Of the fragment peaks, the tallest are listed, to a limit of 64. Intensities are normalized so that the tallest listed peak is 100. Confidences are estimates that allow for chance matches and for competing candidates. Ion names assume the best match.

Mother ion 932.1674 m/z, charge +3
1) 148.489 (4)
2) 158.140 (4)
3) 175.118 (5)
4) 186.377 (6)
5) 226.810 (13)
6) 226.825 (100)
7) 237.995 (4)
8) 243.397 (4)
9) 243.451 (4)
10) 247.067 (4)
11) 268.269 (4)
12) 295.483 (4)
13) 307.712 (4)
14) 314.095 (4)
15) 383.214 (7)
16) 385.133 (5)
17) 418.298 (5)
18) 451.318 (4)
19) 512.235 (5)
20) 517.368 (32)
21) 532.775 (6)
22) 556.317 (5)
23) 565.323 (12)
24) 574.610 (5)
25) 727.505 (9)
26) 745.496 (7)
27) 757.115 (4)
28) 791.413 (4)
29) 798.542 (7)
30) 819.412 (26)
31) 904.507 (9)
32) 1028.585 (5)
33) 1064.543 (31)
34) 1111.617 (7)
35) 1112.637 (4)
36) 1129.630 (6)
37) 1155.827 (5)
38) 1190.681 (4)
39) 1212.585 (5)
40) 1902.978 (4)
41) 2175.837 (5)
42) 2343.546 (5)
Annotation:
y1: 175.118
y3: 383.214
y9: 1064.543
y9 2+: 532.775
b1: 418.298
b2: 517.368
b4: 727.505
b5: 798.542
b7: 1028.585
b8: 1129.630
b8-H2O: 1111.617
internal-PLADD: 512.235
Sequence: [+304.2071]-IVPLADDTILDLM[+15.9949]PQVEIDAHR 0.90
Mods: a TMTpro tag on the N-terminus and oxidation on M13
Molecular formula: C117[13C]7H205N29[15N]2O39S
Monoisotopic mass: 2793.4907 Da
Mass error: -3.7 ppm
Order not fixed by the main ion series: P3-L4, I9-M13, P14-D19, A20-H21

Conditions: Enzyme used for proteolysis: trypsin. Mass spectrometer: Orbitrap Fusion Lumos.